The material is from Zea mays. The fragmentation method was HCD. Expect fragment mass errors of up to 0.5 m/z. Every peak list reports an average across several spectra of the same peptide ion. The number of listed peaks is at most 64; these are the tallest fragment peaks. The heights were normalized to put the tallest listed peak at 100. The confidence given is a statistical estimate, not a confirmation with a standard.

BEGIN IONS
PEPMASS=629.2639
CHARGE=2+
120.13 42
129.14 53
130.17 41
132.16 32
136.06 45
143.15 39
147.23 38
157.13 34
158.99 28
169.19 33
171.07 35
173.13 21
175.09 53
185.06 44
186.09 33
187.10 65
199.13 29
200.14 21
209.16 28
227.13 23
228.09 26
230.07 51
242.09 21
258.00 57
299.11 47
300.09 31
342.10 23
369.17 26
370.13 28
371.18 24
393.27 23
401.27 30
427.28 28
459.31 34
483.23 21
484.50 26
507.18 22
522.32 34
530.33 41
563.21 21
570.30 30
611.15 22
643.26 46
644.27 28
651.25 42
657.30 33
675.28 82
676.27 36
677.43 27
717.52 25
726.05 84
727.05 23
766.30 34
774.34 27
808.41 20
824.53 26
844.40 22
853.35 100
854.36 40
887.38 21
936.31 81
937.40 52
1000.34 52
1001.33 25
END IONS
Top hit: AWM[Oxidation]SDEEFAR
ID confidence: confident
Mods: oxidation on M3 | Chemical formula: C54H76N14O19S | Matched intensity: 29% | Backbone bonds with an ion: 7 of 9 | Residues whose order the peaks leave open: A1-W2, F8-A9
Labelled peaks: y7 853.35, b2 258.00, y1 175.09, y8 1000.34, a2 230.07, imm(F) 120.13, y5 651.25, y7 iso1 854.36, y6 766.30, y4 522.32, y1-H2O 157.13, imm(W) 158.99, y7^2 427.28, y2-H2O 228.09, y8 iso1 1001.33, y3 393.27